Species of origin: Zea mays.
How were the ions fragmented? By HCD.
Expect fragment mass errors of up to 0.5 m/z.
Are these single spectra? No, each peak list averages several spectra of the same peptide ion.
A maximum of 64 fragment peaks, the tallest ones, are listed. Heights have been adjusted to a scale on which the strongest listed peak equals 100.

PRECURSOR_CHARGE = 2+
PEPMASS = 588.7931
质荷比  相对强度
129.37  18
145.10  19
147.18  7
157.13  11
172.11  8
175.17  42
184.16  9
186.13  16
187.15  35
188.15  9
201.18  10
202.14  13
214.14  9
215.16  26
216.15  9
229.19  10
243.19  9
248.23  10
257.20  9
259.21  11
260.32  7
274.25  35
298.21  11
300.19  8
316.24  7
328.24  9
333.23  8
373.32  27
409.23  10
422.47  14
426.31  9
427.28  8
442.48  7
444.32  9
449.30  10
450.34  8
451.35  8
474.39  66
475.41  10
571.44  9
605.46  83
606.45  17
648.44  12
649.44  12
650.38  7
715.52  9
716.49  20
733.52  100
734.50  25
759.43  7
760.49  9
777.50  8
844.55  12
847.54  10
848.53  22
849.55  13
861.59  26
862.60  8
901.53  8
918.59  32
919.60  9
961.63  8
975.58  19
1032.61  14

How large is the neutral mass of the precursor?
First m/z − 1.00728, then × 2: 1175.572 Da.

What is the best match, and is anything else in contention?
SGGGGQQMTVVR
Probability correct: 99%
Other contenders: nothing close

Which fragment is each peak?
b2 at 145.10; y1-H2O at 157.13; y1 at 175.17; b3-H2O at 184.16; b3 at 202.14; y2-NH3 at 257.20; b4 at 259.21; y2 at 274.25; b5-H2O at 298.21; b5 at 316.24; y3 at 373.32; b6-H2O at 426.31; b6 at 444.32; y4 at 474.39; y4 M+1 at 475.41; y5 at 605.46; y5 M+1 at 606.45; y6-NH3 at 716.49; y6 at 733.52; y6 M+1 at 734.50; y7-NH3 at 844.55; y7 at 861.59; y7 M+1 at 862.60; y8-NH3 at 901.53; y8 at 918.59; y8 M+1 at 919.60; y9 at 975.58; y10 at 1032.61

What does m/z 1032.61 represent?
The peak at m/z 1032.61 is assigned to y10, which represents the last 10 residues (GGGQQMTVVR), charge 1+.

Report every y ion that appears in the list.
y1, y2, y3, y4, y5, y6, y7, y8, y9 and y10.

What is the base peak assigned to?
m/z 733.52 is assigned as y6, that is, the last 6 residues (QMTVVR), charge 1+.